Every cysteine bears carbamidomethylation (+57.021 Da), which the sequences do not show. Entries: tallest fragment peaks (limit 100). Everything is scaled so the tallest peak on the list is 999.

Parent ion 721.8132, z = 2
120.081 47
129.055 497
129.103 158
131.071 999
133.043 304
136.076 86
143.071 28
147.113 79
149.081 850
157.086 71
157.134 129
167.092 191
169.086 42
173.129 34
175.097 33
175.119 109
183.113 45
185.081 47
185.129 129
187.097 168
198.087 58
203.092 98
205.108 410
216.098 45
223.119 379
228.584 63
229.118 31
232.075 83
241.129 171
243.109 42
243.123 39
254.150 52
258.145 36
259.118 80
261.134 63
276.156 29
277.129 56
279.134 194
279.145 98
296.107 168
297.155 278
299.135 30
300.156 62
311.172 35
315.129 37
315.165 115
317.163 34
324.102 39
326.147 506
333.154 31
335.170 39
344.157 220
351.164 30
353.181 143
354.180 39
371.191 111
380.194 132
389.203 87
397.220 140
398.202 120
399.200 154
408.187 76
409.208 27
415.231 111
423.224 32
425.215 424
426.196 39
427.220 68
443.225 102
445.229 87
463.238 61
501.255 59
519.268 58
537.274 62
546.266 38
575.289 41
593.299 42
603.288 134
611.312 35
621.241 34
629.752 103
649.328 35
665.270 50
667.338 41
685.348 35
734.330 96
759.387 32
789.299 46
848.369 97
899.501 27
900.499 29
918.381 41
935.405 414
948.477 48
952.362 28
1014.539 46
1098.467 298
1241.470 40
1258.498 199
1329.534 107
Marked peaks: 147.113: y1+ +K | 399.200: y3+ +HD | 546.266: y4+ +F | 603.288: y5+ +G | 734.330: y6+ +M | 848.369: y7+ +N | 935.405: y8+ +S | 1098.467: y9+ +Y | 1258.498: y10+ +C | 629.752: y10++ | 1329.534: y11+ +A | 665.270: y11++ | 185.129: b2+ +IA | 129.103: y1-H2O+ | 918.381: y8-NH3+ | 1241.470: y10-NH3+ | 621.241: y10-NH3++ | 157.134: a2+ | 317.163: a3+ | 120.081: imm F | 133.043: imm C(cam) | 136.076: imm Y
Match: IACYSNMGFHDK
Chance of being right: 0.99
PTMs: only the fixed ones | Calculated mass: 1441.6119 Da | Explained intensity: 23% | Backbone bonds with an ion: 10 of 11 | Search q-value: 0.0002 | Taxon: Homo sapiens | Measured neutral mass: 1441.612 Da | Order taken from the database: H10-D11

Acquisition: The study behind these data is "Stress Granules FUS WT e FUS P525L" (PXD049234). The sample was prepared from Homo sapiens. Experimental condition: material: stress granule immunoprecipitate; genotype: FUS P525L; treatment: anti-GFP pull-down (GFP-G3BP1); stress: sodium arsenite 0.5 mM. The digest was prepared with trypsin. Instrument: Orbitrap Exploris 480 (fragmentation by HCD).